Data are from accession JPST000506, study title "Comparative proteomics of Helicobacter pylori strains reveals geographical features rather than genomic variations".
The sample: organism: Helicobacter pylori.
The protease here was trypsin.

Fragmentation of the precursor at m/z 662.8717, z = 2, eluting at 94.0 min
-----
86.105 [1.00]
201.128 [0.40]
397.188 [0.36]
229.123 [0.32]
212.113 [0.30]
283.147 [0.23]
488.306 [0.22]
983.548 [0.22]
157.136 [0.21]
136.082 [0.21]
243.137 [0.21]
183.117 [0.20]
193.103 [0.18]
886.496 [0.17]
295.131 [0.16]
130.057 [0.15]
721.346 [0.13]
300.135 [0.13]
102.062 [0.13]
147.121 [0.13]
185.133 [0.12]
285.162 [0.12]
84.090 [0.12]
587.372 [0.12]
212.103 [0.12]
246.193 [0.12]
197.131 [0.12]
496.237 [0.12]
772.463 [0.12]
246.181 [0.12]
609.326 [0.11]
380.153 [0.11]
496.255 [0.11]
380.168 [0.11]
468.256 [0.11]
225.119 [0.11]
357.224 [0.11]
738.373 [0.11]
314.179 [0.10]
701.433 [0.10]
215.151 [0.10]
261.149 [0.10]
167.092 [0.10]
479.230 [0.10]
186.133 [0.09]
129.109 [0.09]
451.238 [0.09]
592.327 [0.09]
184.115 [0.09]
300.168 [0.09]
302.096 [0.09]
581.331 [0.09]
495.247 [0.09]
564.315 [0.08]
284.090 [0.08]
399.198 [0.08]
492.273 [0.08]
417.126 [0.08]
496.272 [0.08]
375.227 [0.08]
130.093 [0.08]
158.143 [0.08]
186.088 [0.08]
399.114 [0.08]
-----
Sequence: IDLPNANVLEVK (99%)
Mods: none | Theoretical neutral mass: 1323.7398 Da | Mass error: -8.3 ppm | Intensity explained: 30% | Backbone bonds with an ion: 9 of 11 | Protein: Elongation factor 4 (lepA, O25122) | Residues: 138-149 | Order not shown by the fragments: I1-D2, V11-K12
Interpreted peaks:
y2 246.181
y3 375.227
y4 488.306
y5 587.372
y6 701.433
y7 772.463
y8 886.496
y9 983.548
y9²⁺ 492.273
b2 229.123
b7 738.373
b7-NH3 721.346
a2 201.128
internal PNAN 397.188
internal NANV 399.198
internal PNANV 496.255
internal PNANVL 609.326